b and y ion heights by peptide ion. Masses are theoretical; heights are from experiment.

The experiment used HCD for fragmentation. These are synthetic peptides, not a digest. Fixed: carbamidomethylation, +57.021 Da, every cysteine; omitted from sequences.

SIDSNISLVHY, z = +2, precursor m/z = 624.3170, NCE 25
182.08 22 y1
201.12 370 b2
316.15 172 b3
319.14 242 y2
403.18 38 b4
418.21 87 y3
423.23 4 y7(2+)
517.23 64 b5
524.26 19 y9(2+)
531.29 93 y4
533.78 13 b10(2+)
580.80 14 y10(2+)
618.32 517 y5
630.31 92 b6
717.34 10 b7
731.41 181 y6
845.45 136 y7
929.49 7 b9
932.48 236 y8
1047.51 999 y9
1066.55 5 b10

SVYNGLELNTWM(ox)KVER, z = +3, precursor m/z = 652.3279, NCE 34
175.12 555 y1
187.11 999 b2
304.16 400 y2
350.17 68 b3
403.23 197 y3
483.25 136 y7(2+)
531.32 354 y4
540.27 211 y8(2+)
596.81 414 y9(2+)
661.33 536 y10(2+)
678.36 325 y5
717.87 159 y11(2+)
746.38 658 y12(2+)
803.41 319 y13(2+)
864.44 416 y6
884.94 325 y14(2+)
890.93 33 b15(2+)
965.49 359 y7
1079.53 682 y8
1192.61 390 y9
1321.66 299 y10
1491.76 48 y12

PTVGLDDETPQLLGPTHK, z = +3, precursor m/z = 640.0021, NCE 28
147.11 80 y1
199.11 174 b2
270.15 22 y5(2+)
284.17 60 y2
298.18 59 b3
326.69 63 y6(2+)
355.20 49 b4
383.23 42 y7(2+)
385.22 21 y3
468.28 91 b5
482.27 160 y4
495.79 999 y9(2+)
539.29 673 y5
546.31 94 y10(2+)
583.31 93 b6
652.38 486 y6
668.35 42 y12(2+)
698.34 107 b7
725.86 65 y13(2+)
765.46 255 y7
782.40 39 y14(2+)
810.92 190 y15(2+)
827.38 195 b8
860.45 231 y16(2+)
893.52 74 y8
910.97 126 y17(2+)
928.43 339 b9
990.57 335 y9
1091.62 26 y10
1153.54 165 b11
1266.62 39 b12

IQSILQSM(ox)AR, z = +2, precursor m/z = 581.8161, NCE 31
175.12 109 y1
242.15 444 b2
329.18 202 b3
361.19 57 y6(2+)
442.27 21 b4
480.22 185 y4
525.27 21 y9(2+)
608.28 259 y5
721.37 361 y6
770.44 64 b7
834.45 146 y7
921.48 999 y8
1049.54 32 y9

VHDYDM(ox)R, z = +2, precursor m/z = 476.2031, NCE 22
237.13 346 b2
322.15 390 y2
352.16 118 b3
426.67 999 y6(2+)
600.24 113 y4
630.25 273 b5
715.27 640 y5

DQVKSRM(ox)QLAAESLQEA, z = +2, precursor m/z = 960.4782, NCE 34
244.09 999 b2
343.16 140 b3
347.16 129 y3
471.26 46 b4
495.25 59 b8(2+)
551.79 40 b9(2+)
587.31 160 b10(2+)
622.82 114 b11(2+)
687.35 283 b12(2+)
714.39 73 b6
730.86 295 b13(2+)
787.40 55 b14(2+)
851.43 75 b15(2+)
915.95 56 b16(2+)
989.48 62 b8
1102.57 154 b9
1173.60 105 b10
1244.64 101 b11
1373.68 56 b12

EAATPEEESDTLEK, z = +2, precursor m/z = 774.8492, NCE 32
147.11 42 y1
201.09 186 b2
272.12 224 b3
276.16 49 y2
373.17 100 b4
389.24 29 y3
490.29 106 y4
588.77 500 y10(2+)
605.31 40 y5
639.29 94 y11(2+)
692.35 88 y6
821.39 107 y7
950.43 152 y8
1079.47 124 y9
1176.53 999 y10
1277.57 80 y11
1348.61 37 y12

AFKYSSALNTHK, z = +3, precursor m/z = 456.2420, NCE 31
147.11 171 y1
219.11 153 b2
250.13 64 y4(2+)
284.17 466 y2
306.68 189 y5(2+)
342.20 87 y6(2+)
347.21 47 b3
378.19 30 b7(2+)
385.22 331 y3
385.71 87 y7(2+)
429.23 97 y8(2+)
499.26 999 y4
510.76 185 y9(2+)
574.81 456 y10(2+)
597.30 103 b5
612.35 694 y5
648.34 155 y11(2+)
683.38 282 y6
684.34 258 b6
755.37 406 b7
770.42 236 y7
857.45 386 y8
868.46 20 b8
1020.51 329 y9

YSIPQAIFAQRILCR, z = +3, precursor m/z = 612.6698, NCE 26
175.12 3 y1
251.10 98 b2
335.15 1 y2
359.21 1 y5(2+)
364.19 10 b3
423.24 1 y6(2+)
448.23 1 y3
458.76 4 y7(2+)
461.24 1 b4
532.30 15 y8(2+)
561.32 1 y4
588.84 19 y9(2+)
624.36 48 y10(2+)
660.34 1 b6
688.39 43 y11(2+)
736.91 999 y12(2+)
793.45 66 y13(2+)
836.97 55 y14(2+)

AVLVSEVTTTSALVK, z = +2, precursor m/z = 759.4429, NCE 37
147.11 122 y1
171.11 999 b2
246.18 129 y2
284.20 938 b3
359.27 120 y3
383.27 70 b4
430.30 133 y4
470.30 20 b5
517.33 172 y5
599.34 41 b6
618.38 125 y6
719.43 159 y7
820.48 350 y8
919.55 203 y9
1048.59 92 y10
1135.62 420 y11
1234.69 126 y12
1347.77 35 y13

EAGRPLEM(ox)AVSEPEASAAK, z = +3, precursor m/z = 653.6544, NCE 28
147.11 145 y1
201.09 146 b2
337.18 295 y7(2+)
376.22 27 y4
447.26 72 y5
450.72 214 b8(2+)
486.23 343 b9(2+)
535.77 102 b10(2+)
576.30 26 y6
579.28 32 b11(2+)
673.35 800 y7
753.39 135 b7
802.39 204 y8
851.43 28 y16(2+)
871.41 510 b17(2+)
879.94 38 y17(2+)
889.43 999 y9
900.42 73 b8
971.46 198 b9
988.49 137 y10
1059.53 44 y11
1070.53 36 b10

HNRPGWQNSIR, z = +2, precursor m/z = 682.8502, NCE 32
175.12 745 y1
252.11 127 b2
288.20 999 y2
408.21 158 b3
489.28 25 y4
495.74 34 b8(2+)
539.25 84 b9(2+)
595.79 51 b10(2+)
614.32 74 y10(2+)
876.42 45 b7
957.49 435 y8
990.47 34 b8

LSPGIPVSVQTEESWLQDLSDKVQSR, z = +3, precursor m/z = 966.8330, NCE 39
175.12 268 y1
201.12 215 b2
262.15 206 y2
298.18 49 b3
309.19 62 y5(2+)
355.20 468 b4
390.21 356 y3
410.22 33 y7(2+)
468.28 149 b5
489.28 333 y4
524.28 30 y9(2+)
588.30 22 y10(2+)
617.37 999 y5
644.85 51 y11(2+)
732.40 205 y6
737.89 47 y12(2+)
781.40 38 y13(2+)
819.43 487 y7
932.52 675 y8
960.97 47 y16(2+)
1025.00 34 y17(2+)
1047.54 489 y9
1118.05 69 y19(2+)
1175.60 482 y10
1216.11 72 y21(2+)
1272.65 24 y22(2+)
1288.69 434 y11
1474.76 214 y12
1561.80 271 y13
1690.84 115 y14
1819.88 53 y15
1920.93 77 y16